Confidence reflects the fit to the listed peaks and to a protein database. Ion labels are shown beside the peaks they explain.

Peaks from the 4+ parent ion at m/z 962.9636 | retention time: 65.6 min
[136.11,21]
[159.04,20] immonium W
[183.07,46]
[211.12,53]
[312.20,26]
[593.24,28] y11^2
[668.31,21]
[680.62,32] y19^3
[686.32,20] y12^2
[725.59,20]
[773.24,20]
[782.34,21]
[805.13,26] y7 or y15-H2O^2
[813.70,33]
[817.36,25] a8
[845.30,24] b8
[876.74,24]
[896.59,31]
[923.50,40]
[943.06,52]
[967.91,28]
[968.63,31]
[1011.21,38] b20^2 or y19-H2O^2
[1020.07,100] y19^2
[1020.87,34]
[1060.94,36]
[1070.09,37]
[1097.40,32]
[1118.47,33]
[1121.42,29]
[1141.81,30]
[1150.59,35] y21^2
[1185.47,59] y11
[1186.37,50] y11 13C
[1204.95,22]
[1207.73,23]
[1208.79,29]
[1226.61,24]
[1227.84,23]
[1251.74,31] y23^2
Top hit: STSGQDRIGPGSGFSN[+0.9840]FNPNSNPSAWPALVQEGTSRK
Probability correct: 35%
Also possible: STSGQDRIGPGSGFSNFNPNSNPSAWPALVQEGTSRK picked at isotope +1 (25%); STSGQDRIGPGSGFSNFN[+0.9840]PNSNPSAWPALVQEGTSRK (10%)
Measured neutral mass: 3847.825 Da

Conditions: Sampled organism(s): Mus musculus. Sample conditions: strain: Swiss; material: brain synaptic membrane fraction; time: postnatal day 15; extract: co-immunoprecipitation, on-bead tryptic digest. The peptides come from proteins digested with trypsin. The mass spectrometer used was Orbitrap Fusion, with HCD as the fragmentation method. Expect fragment mass errors of up to 0.5 m/z.